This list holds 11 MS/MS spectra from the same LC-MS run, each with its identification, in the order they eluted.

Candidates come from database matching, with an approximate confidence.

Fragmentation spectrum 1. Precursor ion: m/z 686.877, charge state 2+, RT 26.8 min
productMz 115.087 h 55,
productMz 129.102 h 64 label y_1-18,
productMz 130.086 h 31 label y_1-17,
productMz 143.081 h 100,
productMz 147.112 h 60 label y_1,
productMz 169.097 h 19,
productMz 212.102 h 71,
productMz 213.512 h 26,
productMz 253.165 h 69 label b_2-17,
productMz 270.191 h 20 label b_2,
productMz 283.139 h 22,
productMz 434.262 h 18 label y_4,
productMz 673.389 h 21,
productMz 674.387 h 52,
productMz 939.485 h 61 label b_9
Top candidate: LRPIAESGDVSTK
How sure: 90%
Intensity explained: 47% | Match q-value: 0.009

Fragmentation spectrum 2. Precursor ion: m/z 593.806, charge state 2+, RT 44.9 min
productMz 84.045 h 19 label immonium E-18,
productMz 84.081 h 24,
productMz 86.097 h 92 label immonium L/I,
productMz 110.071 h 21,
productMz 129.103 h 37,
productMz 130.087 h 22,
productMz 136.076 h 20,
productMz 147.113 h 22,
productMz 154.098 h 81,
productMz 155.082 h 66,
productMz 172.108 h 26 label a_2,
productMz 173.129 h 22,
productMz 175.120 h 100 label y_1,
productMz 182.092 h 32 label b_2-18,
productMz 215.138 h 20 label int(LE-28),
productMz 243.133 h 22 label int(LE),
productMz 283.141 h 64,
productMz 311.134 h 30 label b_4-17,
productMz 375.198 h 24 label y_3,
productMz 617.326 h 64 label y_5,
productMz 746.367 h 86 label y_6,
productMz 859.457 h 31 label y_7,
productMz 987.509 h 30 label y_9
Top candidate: QAGALELEAER
How sure: 99%
Intensity explained: 60% | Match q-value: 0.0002

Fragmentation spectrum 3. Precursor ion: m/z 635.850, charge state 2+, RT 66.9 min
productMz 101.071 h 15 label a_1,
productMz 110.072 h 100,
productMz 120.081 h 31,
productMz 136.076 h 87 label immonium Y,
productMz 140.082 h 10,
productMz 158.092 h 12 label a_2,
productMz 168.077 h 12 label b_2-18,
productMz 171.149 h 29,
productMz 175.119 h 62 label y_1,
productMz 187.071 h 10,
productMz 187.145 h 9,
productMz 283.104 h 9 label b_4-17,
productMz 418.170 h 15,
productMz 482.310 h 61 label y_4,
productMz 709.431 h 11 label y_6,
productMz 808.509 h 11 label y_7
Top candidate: QGGGYVNIPPLR
How sure: 90%
Intensity explained: 58% | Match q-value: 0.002

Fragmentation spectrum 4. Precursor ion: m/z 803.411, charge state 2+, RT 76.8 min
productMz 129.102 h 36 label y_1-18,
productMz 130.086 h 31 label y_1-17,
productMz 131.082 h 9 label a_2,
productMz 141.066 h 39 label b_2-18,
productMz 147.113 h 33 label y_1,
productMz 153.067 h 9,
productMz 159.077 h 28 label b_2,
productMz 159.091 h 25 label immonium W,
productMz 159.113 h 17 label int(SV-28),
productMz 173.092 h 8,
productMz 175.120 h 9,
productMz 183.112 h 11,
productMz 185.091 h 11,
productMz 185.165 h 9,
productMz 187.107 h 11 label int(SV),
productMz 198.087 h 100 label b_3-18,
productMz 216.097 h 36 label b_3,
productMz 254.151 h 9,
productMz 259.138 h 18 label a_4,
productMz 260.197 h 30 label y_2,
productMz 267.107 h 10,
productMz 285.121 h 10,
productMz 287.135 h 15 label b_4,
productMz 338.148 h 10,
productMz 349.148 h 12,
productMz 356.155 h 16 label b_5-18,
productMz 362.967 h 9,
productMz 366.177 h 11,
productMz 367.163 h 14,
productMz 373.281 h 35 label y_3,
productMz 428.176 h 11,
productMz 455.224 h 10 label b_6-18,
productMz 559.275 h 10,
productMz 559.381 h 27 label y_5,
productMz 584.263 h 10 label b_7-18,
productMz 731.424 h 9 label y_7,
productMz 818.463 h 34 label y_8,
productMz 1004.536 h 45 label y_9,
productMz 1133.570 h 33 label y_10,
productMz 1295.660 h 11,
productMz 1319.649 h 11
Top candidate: GTGASVEWSGDSVLIK
How sure: 99%
Intensity explained: 78% | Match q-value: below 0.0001

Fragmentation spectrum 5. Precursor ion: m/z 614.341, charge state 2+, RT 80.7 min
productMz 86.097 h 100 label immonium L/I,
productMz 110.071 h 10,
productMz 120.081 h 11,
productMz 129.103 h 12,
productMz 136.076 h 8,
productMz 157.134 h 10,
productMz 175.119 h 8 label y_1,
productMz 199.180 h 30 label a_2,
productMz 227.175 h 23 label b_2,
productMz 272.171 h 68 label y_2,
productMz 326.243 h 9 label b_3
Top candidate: LLVLLC[Carbamidomethyl]EDPR
How sure: 90%
Intensity explained: 83% | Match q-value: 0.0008

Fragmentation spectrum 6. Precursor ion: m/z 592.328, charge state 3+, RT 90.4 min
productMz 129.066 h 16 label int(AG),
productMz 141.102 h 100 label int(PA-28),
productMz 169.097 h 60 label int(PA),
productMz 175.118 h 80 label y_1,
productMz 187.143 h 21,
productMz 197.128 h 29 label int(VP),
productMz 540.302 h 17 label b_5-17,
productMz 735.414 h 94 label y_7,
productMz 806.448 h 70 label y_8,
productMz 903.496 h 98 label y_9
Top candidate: QITLTSEVPAGATIAFR
How sure: 90%
Intensity explained: 96% | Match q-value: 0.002

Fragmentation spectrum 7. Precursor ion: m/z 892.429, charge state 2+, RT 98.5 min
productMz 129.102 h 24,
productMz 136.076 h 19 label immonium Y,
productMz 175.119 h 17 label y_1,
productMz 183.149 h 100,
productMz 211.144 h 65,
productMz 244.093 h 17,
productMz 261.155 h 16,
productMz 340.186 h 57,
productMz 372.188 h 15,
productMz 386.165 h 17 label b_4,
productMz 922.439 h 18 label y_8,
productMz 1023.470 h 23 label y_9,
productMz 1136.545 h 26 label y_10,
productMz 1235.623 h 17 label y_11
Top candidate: AAQDYVLTLEEMSGTR
How sure: 90%
Intensity explained: 32% | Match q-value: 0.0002

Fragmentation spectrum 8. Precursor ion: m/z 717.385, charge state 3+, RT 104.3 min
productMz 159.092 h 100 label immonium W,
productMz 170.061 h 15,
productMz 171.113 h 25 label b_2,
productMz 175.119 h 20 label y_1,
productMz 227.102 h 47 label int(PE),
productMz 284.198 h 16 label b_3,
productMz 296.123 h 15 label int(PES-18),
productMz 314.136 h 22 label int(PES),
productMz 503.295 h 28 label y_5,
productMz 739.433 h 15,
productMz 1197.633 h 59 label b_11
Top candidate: GLIWPESVAPFDVHVVATGR
How sure: 90%
Intensity explained: 92% | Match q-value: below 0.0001 | Protein match: Proline--tRNA ligase (proS, A0A147F6R9)

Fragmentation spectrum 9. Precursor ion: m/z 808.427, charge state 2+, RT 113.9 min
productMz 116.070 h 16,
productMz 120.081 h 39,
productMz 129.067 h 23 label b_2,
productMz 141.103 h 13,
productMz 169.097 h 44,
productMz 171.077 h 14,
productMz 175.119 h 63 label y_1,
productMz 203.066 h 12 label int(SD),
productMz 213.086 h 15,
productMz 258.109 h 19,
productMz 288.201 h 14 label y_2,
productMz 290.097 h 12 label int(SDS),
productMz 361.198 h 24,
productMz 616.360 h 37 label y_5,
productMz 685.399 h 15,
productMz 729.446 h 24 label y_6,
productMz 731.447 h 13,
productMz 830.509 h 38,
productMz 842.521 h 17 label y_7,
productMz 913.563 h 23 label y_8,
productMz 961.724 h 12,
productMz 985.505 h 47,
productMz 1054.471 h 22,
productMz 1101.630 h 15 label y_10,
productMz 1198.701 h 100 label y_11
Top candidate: GASDSPSTALLAAWLR
How sure: 99%
Intensity explained: 51% | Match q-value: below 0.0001

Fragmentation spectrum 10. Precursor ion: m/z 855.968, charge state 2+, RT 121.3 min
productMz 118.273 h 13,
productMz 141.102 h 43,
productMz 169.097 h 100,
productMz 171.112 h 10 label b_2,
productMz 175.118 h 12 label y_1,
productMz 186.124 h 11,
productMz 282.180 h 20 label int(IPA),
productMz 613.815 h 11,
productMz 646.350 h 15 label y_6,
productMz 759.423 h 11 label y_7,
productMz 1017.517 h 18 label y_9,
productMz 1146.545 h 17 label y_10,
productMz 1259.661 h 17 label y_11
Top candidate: LGIPALEEELSAAIER
How sure: 90%
Intensity explained: 40% | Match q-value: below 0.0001

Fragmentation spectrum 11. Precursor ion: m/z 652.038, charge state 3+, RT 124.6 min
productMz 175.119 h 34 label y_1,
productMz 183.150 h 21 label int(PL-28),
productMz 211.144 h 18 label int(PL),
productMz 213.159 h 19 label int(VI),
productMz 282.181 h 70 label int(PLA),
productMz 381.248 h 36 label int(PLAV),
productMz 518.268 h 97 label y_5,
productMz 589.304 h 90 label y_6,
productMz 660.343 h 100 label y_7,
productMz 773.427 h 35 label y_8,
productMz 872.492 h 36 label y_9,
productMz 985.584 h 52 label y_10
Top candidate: SDITATPLAVIVLAAGQGTR
How sure: 90%
Intensity explained: 100% | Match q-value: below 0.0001

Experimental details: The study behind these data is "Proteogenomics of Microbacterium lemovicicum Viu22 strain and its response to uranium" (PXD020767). The biological material was derived from Microbacterium sp. LEw-1055. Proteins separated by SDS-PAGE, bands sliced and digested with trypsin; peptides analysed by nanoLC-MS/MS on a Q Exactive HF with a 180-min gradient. Experimental condition: strain: Viu22. For digestion, trypsin was used. The mass spectrometer was Q Exactive HF.